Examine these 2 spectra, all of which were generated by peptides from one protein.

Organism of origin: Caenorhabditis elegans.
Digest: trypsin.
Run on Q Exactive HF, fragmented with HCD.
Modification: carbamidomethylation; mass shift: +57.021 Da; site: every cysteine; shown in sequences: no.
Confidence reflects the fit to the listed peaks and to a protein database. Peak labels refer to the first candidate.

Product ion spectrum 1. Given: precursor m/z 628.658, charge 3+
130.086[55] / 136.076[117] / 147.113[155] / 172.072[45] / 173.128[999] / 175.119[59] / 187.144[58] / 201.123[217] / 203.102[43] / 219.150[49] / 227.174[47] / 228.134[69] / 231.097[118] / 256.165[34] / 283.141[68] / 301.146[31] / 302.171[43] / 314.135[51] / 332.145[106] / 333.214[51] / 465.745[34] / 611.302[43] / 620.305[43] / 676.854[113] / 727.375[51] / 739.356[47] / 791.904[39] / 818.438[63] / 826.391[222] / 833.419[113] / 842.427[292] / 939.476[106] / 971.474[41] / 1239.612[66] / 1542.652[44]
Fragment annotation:
mz,ion
173.128,a2+
842.427,y16++
826.391,y8+
201.123,b2+
147.113,y1+
231.097,internal-TE
136.076,imm. Y
676.854,y13++
833.419,y16-H2O++
939.476,y9+
332.145,internal-TET
1239.612,y12+
130.086,y1-NH3+
314.135,internal-TET-H2O
333.214,y3+
727.375,y14++
739.356,y7+
620.305,y12++
203.102,internal-TE-CO
302.171,b3+
611.302,y5+
791.904,y15++
ID: SITETIGDKISGAYDSVK (near certain)

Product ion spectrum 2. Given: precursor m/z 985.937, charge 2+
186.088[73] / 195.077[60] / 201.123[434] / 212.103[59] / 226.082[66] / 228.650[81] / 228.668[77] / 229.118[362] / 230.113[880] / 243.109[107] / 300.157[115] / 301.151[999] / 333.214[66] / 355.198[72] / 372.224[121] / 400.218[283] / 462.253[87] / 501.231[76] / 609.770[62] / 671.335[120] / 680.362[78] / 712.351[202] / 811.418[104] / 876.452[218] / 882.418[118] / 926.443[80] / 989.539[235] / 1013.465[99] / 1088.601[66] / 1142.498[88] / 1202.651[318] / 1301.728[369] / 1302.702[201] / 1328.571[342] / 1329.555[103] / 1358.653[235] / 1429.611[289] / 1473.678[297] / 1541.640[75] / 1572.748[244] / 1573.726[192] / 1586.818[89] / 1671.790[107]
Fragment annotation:
mz,ion
201.123,a2+
229.118,b2+
1328.571,y12+
1429.611,y13+
882.418,y8+
300.157,b3+
1013.465,y9+
1142.498,y10+
462.253,y4+
680.362,y6+
333.214,y3+
ID: DLANQTGEEMSDAFESVK (near certain)

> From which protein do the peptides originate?
Plant Late Embryo Abundant (LEA) related (lea-1, H2FLL1).

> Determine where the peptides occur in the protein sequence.
DLANQTGEEMSDAFESVK (240-257), SITETIGDKISGAYDSVK (768-785).

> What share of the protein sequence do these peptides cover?
Covered residues: 36/1397 (3%).